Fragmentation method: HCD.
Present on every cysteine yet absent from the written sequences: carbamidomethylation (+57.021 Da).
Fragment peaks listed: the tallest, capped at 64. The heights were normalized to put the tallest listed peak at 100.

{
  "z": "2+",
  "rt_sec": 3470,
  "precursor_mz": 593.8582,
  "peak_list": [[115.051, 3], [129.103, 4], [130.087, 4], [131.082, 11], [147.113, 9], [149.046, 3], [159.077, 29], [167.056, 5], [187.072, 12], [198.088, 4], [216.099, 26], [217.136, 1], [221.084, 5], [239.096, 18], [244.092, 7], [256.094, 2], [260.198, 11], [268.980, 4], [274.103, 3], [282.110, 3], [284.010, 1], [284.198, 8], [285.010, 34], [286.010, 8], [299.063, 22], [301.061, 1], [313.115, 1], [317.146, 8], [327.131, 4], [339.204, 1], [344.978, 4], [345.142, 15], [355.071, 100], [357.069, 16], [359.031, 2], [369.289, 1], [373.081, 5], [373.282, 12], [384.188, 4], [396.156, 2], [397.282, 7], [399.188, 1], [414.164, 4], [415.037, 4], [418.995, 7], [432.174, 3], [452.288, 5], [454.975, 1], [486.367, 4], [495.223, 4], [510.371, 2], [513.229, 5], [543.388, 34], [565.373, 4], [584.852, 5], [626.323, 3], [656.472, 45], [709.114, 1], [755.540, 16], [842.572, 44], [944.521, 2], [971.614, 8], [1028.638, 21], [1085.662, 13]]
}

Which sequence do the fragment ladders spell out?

Charge 2+ and m/z 593.8582 put the neutral mass of the precursor at 1185.702 Da.

y ions in order from the C-terminus, measured from water plus a proton (19.018):
y1 147.113: +128.095 = K
y2 260.198: +113.085 = L/I
y3 373.282: +113.084 = L/I
y4 486.367: +113.085 = L/I
y5 543.388: +57.021 = G
y6 656.472: +113.084 = L/I
y7 755.540: +99.068 = V
y8 842.572: +87.032 = S
y9 971.614: +129.042 = E
y10 1028.638: +57.024 = G
y11 1085.662: +57.024 = G
Step from the final y ion to the whole peptide (MH+): 101.05 = T

b series, reading in from the N-terminus, initial value a proton (1.007):
b2 159.077: +158.070 = tentatively A + S, or G + T, order unknown
b3 216.099: +57.022 = G
b4 345.142: +129.043 = E
b5 432.174: +87.032 = S

The peptide matched here is TGGESVLGLLLK; its mass is calculated as 1185.697 Da. Telling L from I takes more than these masses.

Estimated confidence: high, 99%
Fragment assignments: 115.051 is int(GG), 129.103 is y1-H2O, 130.087 is y1-NH3, 131.082 is a2, 147.113 is y1, 159.077 is b2, 187.072 is int(GE), 198.088 is b3-H2O, 216.099 is b3, 244.092 is int(GGE), 256.094 is int(GES-H2O), 260.198 is y2, 274.103 is int(GES), 284.198 is int(LGL), 317.146 is a4, 327.131 is b4-H2O, 345.142 is b4, 373.282 is y3, 397.282 is int(LGLL), 414.164 is b5-H2O, 432.174 is b5, 486.367 is y4, 513.229 is b6-H2O, 543.388 is y5, 584.852 is prec-H2O^2, 626.323 is b7-H2O, 656.472 is y6, 755.540 is y7, 842.572 is y8, 971.614 is y9, 1028.638 is y10, 1085.662 is y11